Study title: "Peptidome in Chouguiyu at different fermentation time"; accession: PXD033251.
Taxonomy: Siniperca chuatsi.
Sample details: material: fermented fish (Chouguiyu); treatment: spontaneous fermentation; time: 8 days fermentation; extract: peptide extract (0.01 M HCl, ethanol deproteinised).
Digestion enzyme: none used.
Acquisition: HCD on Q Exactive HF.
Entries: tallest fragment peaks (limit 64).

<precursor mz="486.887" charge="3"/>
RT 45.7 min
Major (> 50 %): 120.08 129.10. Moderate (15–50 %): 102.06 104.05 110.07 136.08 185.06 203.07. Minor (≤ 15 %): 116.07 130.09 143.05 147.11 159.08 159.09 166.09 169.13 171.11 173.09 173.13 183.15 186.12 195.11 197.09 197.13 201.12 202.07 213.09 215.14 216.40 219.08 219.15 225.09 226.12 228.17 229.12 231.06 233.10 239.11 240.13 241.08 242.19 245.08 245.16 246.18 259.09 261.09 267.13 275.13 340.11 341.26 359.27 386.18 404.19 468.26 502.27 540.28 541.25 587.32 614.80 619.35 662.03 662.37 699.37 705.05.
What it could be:
1) DDMEKIWHHTF - 0.98
Mods: none
Theoretical neutral mass: 1457.6398 Da
Explained intensity: 32%
Measured neutral mass: 1457.639 Da
Order taken from the database: M3-W7
Fragment ions: 166.09 -> y1, 267.13 -> y2, 404.19 -> y3, 541.25 -> y4, 614.80 -> y9++, 231.06 -> b2, 386.18 -> y3-H2O, 540.28 -> y8-H2O++, 203.07 -> a2, 502.27 -> internal MEKI, 102.06 -> immonium E, 104.05 -> immonium M, 110.07 -> immonium H, 120.08 -> immonium F, 159.09 -> immonium W